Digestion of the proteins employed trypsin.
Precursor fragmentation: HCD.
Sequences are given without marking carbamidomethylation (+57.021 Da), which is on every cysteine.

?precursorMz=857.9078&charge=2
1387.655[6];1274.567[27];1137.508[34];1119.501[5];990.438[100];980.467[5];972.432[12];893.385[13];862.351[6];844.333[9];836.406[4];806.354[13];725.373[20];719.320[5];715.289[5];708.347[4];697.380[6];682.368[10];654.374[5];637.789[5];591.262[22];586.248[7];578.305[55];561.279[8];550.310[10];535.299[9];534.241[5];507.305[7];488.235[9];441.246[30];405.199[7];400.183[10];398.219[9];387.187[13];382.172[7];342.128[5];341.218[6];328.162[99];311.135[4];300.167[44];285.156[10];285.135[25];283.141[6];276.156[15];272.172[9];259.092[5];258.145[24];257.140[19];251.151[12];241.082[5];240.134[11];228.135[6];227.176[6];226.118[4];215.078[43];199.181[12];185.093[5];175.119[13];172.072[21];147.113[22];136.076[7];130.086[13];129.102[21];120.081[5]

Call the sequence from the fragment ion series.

The 2+ precursor at m/z 857.9078 corresponds to a neutral mass of 1713.801 Da.

y series | from C-terminus | start H2O + H+ (19.018):
y1 147.113: +128.095 = K
y2 276.156: +129.043 = E
y3 405.199: +129.043 = E
y4 534.241: +129.042 = E
y5 591.262: +57.021 = G
y6 719.320: +128.058 = Q
y7 806.354: +87.034 = S
y8 893.385: +87.031 = S
y9 990.438: +97.053 = P
y10 1137.508: +147.070 = F
y11 1274.567: +137.059 = H
y12 1387.655: +113.088 = L/I
Gap from the last y ion to MH+: 327.15 = an open gap

From a start of one proton (1.007), the b ions read from the N-terminal end:
b 215.078: +214.071 = an open gap
b 328.162: +113.084 = L/I
b 441.246: +113.084 = L/I
b 578.305: +137.059 = H
b 725.373: +147.068 = F

The steps fix [gap 214.071]LLHFPSSQGEEEK, where a mass stands for residues that they leave open. Read L as L or I.

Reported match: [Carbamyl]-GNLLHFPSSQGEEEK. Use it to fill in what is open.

- [Carbamyl]-GN: calculated 214.070, observed 214.071
Total: 1713.796 Da calculated, 1713.801 Da from the precursor.

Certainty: 0.99
What each peak is: 147.113 is y1 +K, 276.156 is y2 +E, 405.199 is y3 +E, 534.241 is y4 +E, 591.262 is y5 +G, 719.320 is y6 +Q, 806.354 is y7 +S, 893.385 is y8 +S, 990.438 is y9 +P, 1137.508 is y10 +F, 1274.567 is y11 +H, 637.789 is y11++, 1387.655 is y12 +L, 215.078 is b2 +[Carbamyl]-GN, 328.162 is b3 +L, 441.246 is b4 +L, 578.305 is b5 +H, 725.373 is b6 +F, 129.102 is y1-H2O, 130.086 is y1-NH3, 258.145 is y2-H2O, 387.187 is y3-H2O, 972.432 is y9-H2O, 1119.501 is y10-H2O, 311.135 is b3-NH3, 561.279 is b5-NH3, 708.347 is b6-NH3, 300.167 is a3, 550.310 is a5, 697.380 is a6, 185.093 is int(PS), 199.181 is int(LL-CO), 227.176 is int(LL), 228.135 is int(NL), 241.082 is int(EE-H2O), 251.151 is int(LH), 257.140 is int(HF-CO), 259.092 is int(EE), 285.135 is int(HF), 341.218 is int(NLL), 398.219 is int(LHF), 400.183 is int(PSSQ), 586.248 is int(PSSQGE), 120.081 is imm. F